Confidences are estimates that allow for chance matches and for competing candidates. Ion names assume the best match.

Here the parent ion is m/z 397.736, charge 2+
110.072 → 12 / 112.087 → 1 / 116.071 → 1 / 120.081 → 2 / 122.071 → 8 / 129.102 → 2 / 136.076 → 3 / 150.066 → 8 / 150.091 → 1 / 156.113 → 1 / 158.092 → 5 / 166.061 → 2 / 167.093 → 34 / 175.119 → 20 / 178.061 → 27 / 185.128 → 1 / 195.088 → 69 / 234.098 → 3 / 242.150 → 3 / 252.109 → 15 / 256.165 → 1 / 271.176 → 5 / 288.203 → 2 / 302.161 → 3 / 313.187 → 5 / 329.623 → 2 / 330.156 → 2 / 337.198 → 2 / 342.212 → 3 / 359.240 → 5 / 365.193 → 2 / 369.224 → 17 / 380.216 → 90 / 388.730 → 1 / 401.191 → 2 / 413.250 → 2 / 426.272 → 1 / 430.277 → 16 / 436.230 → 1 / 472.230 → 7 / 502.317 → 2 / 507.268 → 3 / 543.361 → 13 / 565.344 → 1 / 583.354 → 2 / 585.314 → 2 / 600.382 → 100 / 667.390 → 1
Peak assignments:
y6 600.382
b2 195.088
a2 167.093
y1 175.119
y7 2+ 369.224
y4 430.277
b3 252.109
y5 543.361
imm. H 110.072
int(GLAA) 313.187
y3 359.240
y2-NH3 271.176
y1-NH3 158.092
b3-H2O 234.098
int(GLA) 242.150
b6 507.268
y3-NH3 342.212
b4 365.193
y6-NH3 583.354
a4 337.198
y2 288.203
y4-NH3 413.250
int(LAA) 256.165
b5 436.230
int(LA) 185.128
precursor-H2O 2+ 388.730
imm. R-NH3 112.087
ID: GHGLAAIR, very strong, 99%
Elemental formula: C34H59N13O9; Source protein: histidinol-phosphate transaminase (A0A0F7SUF0); Organism: Phaffia rhodozyma; Neutral mass: 793.457 Da

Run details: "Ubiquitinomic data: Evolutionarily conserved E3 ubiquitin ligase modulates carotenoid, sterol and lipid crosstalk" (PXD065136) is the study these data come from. The sample derives from Phaffia rhodozyma. Recorded for this sample: strain: CBS 6938; genotype: wild type; material: cells; time: 12 h culture; extract: K-ε-GG ubiquitin remnant peptide enrichment. Peptides were produced with trypsin as the protease. These are HCD spectra acquired on Q Exactive HF-X.